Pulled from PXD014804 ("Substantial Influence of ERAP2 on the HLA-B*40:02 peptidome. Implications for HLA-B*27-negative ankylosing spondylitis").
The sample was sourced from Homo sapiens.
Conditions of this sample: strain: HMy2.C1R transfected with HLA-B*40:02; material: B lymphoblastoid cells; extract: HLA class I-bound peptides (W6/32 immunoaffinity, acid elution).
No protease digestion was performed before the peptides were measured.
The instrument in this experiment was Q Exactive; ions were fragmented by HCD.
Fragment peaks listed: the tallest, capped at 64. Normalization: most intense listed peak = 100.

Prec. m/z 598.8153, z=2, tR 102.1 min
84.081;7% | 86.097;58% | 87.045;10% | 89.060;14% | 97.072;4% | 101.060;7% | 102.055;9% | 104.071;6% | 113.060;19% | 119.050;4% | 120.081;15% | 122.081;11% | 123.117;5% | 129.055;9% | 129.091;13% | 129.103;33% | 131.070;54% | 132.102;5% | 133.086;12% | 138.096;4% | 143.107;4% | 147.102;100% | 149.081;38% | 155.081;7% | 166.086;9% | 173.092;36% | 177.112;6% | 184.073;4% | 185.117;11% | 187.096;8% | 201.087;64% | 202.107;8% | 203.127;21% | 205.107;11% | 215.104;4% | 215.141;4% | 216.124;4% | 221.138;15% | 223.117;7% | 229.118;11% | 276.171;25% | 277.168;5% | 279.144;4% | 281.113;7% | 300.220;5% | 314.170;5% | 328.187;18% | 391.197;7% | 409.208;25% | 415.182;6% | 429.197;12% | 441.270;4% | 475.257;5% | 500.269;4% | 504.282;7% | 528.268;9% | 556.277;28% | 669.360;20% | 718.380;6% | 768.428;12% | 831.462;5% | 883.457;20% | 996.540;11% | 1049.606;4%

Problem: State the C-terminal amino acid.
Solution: Phenylalanine, symbol F.

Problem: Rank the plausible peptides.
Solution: AEIDVIFKDF (firm, 99%)

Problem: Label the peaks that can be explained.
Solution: 201.087 [b2], 86.097 [immonium L/I], 173.092 [a2], 556.277 [y4], 409.208 [y3], 883.457 [y7], 669.360 [y5], 328.187 [internal-IDV], 120.081 [immonium F], 429.197 [b4], 768.428 [y6], 996.540 [y8], 102.055 [immonium E], 166.086 [y1], 528.268 [b5], 504.282 [internal-IFKD], 84.081 [immonium K-NH3], 391.197 [y3-H2O], 281.113 [y2], 314.170 [b3], 475.257 [internal-DVIF], 441.270 [internal-IDVI], 500.269 [a5]

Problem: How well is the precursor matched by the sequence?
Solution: Since the calculated m/z is 598.8135, the error works out to +3.0 ppm.

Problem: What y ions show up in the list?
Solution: y1, y2, y3, y4, y5, y6, y7 and y8.